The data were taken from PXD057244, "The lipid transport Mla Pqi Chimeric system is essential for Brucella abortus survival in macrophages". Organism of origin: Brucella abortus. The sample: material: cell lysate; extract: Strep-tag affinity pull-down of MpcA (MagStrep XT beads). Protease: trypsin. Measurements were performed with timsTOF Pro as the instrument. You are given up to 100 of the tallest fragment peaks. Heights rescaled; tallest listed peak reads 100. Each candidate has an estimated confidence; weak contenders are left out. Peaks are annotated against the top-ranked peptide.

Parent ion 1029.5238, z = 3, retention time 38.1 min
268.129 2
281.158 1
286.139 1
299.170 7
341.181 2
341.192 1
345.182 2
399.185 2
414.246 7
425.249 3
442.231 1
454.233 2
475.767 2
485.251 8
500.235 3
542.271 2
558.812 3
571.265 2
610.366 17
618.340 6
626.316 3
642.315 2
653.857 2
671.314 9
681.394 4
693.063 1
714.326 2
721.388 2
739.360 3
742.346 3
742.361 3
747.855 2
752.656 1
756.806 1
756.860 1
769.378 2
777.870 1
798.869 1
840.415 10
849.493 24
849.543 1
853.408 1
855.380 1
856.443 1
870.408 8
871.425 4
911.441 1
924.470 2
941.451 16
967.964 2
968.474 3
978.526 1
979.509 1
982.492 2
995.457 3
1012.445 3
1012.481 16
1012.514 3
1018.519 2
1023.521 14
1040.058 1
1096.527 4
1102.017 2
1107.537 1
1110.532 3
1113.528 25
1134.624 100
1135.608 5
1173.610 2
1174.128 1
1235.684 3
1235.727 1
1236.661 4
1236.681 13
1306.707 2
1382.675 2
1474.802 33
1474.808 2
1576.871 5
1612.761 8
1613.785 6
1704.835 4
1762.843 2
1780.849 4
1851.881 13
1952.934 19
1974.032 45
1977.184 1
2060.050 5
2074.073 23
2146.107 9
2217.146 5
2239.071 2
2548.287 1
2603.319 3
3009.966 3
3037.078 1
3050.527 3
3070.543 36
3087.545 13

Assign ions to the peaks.
414.246: y4; 610.366: y6 +PV; 849.493: y9 +PAA; 425.249: y9++; 1134.624: y12 +PST; 1235.684: y13 +T; 618.340: y13++; 1306.707: y14 +A; 653.857: y14++; 1474.802: y16 +PA; 1974.032: y21; 2146.107: y23 +AT; 2217.146: y24 +A; 299.170: b3 +NAI; 485.251: b4 +W; 542.271: b5 +G; 671.314: b6 +E; 742.346: b7 +A; 870.408: b8 +Q; 941.451: b9 +A; 1012.481: b10 +A; 1113.528: b11 +T; 1382.675: b14 +PTA; 1612.761: b16 +ET; 1780.849: b18 +PA; 1851.881: b19 +A; 1952.934: b20 +T; 558.812: y12-H2O++; 281.158: b3-H2O; 995.457: b10-NH3; 1762.843: b18-H2O; 1023.521: parent-H2O+++; 268.129: internal TPS-H2O; 286.139: internal TPS; 341.181: internal AATP; 399.185: internal PTAE; 500.235: internal PTAET

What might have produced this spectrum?
NAIWGEAQAATPTAETPAATPSTPAAPVPAAR (firm)

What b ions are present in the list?
b3, b4, b5, b6, b7, b8, b9, b10, b11, b14, b16, b18, b19 and b20.

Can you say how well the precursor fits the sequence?
The deviation from the calculated m/z of 1029.5229 is +0.9 ppm.

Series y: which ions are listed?
y4, y6, y9, y12, y13, y14, y16, y21, y23 and y24.